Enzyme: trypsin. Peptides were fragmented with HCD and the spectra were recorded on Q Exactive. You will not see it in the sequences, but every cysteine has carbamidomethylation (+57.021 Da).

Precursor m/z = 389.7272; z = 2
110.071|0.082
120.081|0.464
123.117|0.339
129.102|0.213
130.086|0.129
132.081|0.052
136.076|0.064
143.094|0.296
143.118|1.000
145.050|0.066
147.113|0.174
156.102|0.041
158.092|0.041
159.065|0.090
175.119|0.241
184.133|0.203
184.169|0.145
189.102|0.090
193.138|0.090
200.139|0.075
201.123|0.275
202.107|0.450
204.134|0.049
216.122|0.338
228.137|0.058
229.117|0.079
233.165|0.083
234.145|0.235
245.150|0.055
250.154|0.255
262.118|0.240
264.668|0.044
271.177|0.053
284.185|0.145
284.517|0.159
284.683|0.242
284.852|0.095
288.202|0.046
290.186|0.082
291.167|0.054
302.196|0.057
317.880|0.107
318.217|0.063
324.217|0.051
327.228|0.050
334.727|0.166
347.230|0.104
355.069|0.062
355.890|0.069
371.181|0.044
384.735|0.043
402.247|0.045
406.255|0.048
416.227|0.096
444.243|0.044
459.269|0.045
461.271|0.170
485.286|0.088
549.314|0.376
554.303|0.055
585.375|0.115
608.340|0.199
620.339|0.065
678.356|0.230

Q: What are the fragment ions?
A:
* 143.118 = a2+
* 120.081 = immonium F
* 234.145 = y2+
* 129.102 = y1-H2O+
* 608.340 = y5+
* 147.113 = y1+
* 461.271 = y4+
* 130.086 = y1-NH3+
* 347.230 = y3+
* 290.186 = a3+
* 444.243 = y4-NH3+

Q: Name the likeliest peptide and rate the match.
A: AVFNLSK
How sure: 99%
Close rivals: none in contention